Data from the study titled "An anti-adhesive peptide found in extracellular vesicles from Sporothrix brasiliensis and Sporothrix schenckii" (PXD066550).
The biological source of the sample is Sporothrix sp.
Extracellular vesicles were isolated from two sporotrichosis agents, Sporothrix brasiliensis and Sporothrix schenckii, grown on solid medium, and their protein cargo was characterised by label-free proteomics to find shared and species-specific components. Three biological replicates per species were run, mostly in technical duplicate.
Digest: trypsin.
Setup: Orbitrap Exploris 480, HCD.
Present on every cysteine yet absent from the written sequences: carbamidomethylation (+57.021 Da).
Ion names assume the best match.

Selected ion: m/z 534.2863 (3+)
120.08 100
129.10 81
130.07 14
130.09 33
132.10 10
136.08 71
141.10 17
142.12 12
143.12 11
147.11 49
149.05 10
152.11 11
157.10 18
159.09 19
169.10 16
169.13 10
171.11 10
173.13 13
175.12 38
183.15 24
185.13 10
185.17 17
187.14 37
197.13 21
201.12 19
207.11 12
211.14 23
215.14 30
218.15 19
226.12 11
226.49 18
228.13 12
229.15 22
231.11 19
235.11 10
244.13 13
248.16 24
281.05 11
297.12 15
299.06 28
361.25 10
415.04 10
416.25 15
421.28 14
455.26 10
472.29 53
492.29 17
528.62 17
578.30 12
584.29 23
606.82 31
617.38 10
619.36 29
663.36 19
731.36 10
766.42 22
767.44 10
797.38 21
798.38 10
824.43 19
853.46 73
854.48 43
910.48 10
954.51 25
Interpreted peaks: y_1 = 147.11, y_2 = 248.16, y_4 = 416.25, y_9²⁺ = 578.30, y_10²⁺ = 606.82, y_11²⁺ = 663.36, y_1-H2O = 129.10, y_1-NH3 = 130.09, b_9-H2O²⁺ = 584.29, parent-NH3³⁺ = 528.62, immonium F = 120.08, immonium W = 159.09
Assignment: QFLGWRPWNPATK
Certainty: 0.99
Modified residues: none
Chemical formula: C77H109N21O17
Monoisotopic mass: 1599.8310 Da
Matched intensity: 29%
Bonds covered: 6 of 12
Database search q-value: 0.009
Precursor neutral mass: 1599.837 Da
Order taken from the database: Q1-F2, W5-N9, P10-A11